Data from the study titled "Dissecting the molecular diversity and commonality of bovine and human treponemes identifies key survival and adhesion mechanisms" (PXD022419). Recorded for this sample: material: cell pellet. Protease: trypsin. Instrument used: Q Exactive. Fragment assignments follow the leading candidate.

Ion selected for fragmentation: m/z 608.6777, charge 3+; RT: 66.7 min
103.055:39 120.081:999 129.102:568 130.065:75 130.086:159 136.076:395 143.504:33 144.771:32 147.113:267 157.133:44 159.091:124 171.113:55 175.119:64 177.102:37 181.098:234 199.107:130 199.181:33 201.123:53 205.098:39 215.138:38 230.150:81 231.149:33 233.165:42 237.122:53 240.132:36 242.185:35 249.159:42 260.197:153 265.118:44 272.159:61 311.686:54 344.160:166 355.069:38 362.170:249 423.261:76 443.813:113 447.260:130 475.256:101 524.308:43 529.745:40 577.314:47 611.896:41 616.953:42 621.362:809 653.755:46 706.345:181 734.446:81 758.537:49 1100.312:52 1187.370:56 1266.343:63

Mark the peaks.
y1 +K 147.113 | y2 +I 260.197 | y3 +Y 423.261 | y4 +T 524.308 | y5 +P 621.362 | y6 +L 734.446 | b2 +TK 230.150 | b6 706.345 | y1-H2O 129.102 | y1-NH3 130.086 | y2-H2O 242.185 | PT-CO internal 171.113 | PT-H2O internal 181.098 | PT internal 199.107 | IS internal 201.123 | TY-CO internal 237.122 | TY internal 265.118 | ISA internal 272.159 | PTY-H2O internal 344.160 | PTY internal 362.170 | LPTY internal 475.256 | Imm-F 120.081 | Imm-Y 136.076

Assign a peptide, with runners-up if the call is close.
TKEAEFISAILPTYIK (very strong)

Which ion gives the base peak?
m/z 120.081 is labelled Imm-F, which refers to the immonium ion of phenylalanine.

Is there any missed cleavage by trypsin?
1 missed: after K2.

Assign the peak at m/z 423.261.
m/z: 423.261 | Ion: y3 | Description: the last 3 residues (YIK), charge 1+